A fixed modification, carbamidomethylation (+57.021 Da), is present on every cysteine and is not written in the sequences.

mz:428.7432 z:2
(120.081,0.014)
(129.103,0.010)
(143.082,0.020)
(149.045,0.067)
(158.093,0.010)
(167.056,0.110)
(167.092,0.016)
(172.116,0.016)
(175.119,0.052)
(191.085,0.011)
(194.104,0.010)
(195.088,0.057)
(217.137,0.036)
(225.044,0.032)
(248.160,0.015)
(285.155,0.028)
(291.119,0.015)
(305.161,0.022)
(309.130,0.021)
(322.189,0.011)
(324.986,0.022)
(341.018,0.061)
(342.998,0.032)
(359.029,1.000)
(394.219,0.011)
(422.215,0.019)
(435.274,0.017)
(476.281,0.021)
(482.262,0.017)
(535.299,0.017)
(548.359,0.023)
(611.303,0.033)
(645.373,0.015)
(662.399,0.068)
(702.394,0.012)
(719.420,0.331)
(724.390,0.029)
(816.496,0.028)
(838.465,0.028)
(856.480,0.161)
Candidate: HGNLLFR
Certainty: 65%
Next best: HGNLIFR (30%)
Labelled peaks, taking the likeliest candidate:
120.081 imm(F)
158.093 y(1)-NH3
167.092 a(2)
175.119 y(1)
195.088 b(2)
285.155 internal GNL
291.119 b(3)-H2O
305.161 y(2)-NH3
309.130 b(3)
322.189 y(2)
394.219 a(4)
422.215 b(4)
435.274 y(3)
535.299 b(5)
548.359 y(4)
645.373 y(5)-NH3
662.399 y(5)
702.394 y(6)-NH3
719.420 y(6)
856.480 parent

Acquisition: Species in the dataset: Spodoptera frugiperda and Trichoplusia ni. Conditions of this sample: strain: High Five; material: cells; extract: tryptic peptides, high pH reversed-phase prefractionated; method: MaxQuant Andromeda peak list, HCD FTMS. Digestion enzyme: trypsin. Fragments with a clear isotope pattern were recalculated as singly charged ions.